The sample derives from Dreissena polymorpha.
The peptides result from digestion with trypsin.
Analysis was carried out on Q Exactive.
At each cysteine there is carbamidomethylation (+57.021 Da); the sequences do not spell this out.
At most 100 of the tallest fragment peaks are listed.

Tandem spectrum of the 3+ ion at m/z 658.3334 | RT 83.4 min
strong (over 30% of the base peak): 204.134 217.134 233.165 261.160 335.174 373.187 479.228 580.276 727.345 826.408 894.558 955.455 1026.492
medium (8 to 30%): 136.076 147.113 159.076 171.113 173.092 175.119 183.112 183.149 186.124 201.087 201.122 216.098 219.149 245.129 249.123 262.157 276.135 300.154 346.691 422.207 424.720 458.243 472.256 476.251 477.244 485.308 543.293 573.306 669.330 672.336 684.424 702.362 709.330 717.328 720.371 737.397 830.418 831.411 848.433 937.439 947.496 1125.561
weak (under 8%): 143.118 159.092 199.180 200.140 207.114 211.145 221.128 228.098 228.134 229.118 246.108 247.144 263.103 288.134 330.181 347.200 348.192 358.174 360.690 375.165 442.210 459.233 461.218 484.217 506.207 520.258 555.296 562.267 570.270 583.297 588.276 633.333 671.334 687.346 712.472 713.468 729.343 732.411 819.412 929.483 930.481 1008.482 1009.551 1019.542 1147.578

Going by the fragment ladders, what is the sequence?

For the precursor at m/z 658.3334 in charge state 3+, the neutral mass is 1971.978 Da.

y series | from C-terminus | start H2O + H+ (19.018):
y1 147.113: +128.095 = K
y2 204.134: +57.021 = G
y3 335.174: +131.040 = M
y4 422.207: +87.033 = S
y5 479.228: +57.021 = G
y6 580.276: +101.048 = T
y7 727.345: +147.069 = F
y8 826.408: +99.063 = V
y9 955.455: +129.047 = E
y10 1026.492: +71.037 = A
y11 1125.561: +99.069 = V
Going from the last y ion to the whole peptide (MH+): 847.42 = an open gap

For the b series, read from the N-terminus and start from a proton (1.007):
b2 261.160: +260.153 = a gap that could be F + L/I
b3 348.192: +87.032 = S
b4 476.251: +128.059 = Q
b5 573.306: +97.055 = P
b6 720.371: +147.065 = F
b7 848.433: +128.062 = Q
b8 947.496: +99.063 = V
b10 1147.578: +200.082 = a gap that could be A + E

Partial sequence: [260.153]SQPFQVAEVFTGSMGK.

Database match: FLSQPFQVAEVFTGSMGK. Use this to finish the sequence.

The gap of 260.153 is FL, calculated 260.152.
The whole peptide comes to 1971.976 Da, against 1971.978 measured.

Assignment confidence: 99%
Ion assignments: [(143.118, "internal VA-CO"), (147.113, "y1"), (159.076, "internal TG"), (171.113, "internal VA"), (173.092, "internal AE-CO"), (183.112, "internal LS-H2O"), (186.124, "y2-H2O"), (200.140, "internal QV-CO"), (201.087, "internal AE"), (201.122, "internal LS"), (204.134, "y2"), (216.098, "internal SQ"), (217.134, "internal PF-CO"), (219.149, "internal VF-CO"), (221.128, "internal FT-CO"), (228.098, "internal TGS-H2O"), (228.134, "internal QV"), (229.118, "internal EV"), (233.165, "a2"), (245.129, "internal PF"), (246.108, "internal TGS"), (247.144, "internal VF"), (249.123, "internal FT"), (261.160, "b2"), (276.135, "internal FQ"), (300.154, "internal VAE"), (330.181, "b3-H2O"), (335.174, "y3"), (348.192, "b3"), (373.187, "internal QPF"), (422.207, "y4"), (458.243, "b4-H2O"), (461.218, "y5-H2O"), (472.256, "internal PFQV"), (476.251, "b4"), (479.228, "y5"), (543.293, "internal PFQVA"), (555.296, "b5-H2O"), (562.267, "y6-H2O"), (573.306, "b5"), (580.276, "y6"), (672.336, "internal PFQVAE"), (702.362, "b6-H2O"), (709.330, "y7-H2O"), (720.371, "b6"), (727.345, "y7"), (826.408, "y8"), (830.418, "b7-H2O"), (831.411, "b7-NH3"), (848.433, "b7"), (929.483, "b8-H2O"), (930.481, "b8-H2O isotope"), (937.439, "y9-H2O"), (947.496, "b8"), (955.455, "y9"), (1008.482, "y10-H2O"), (1026.492, "y10"), (1125.561, "y11"), (1147.578, "b10")]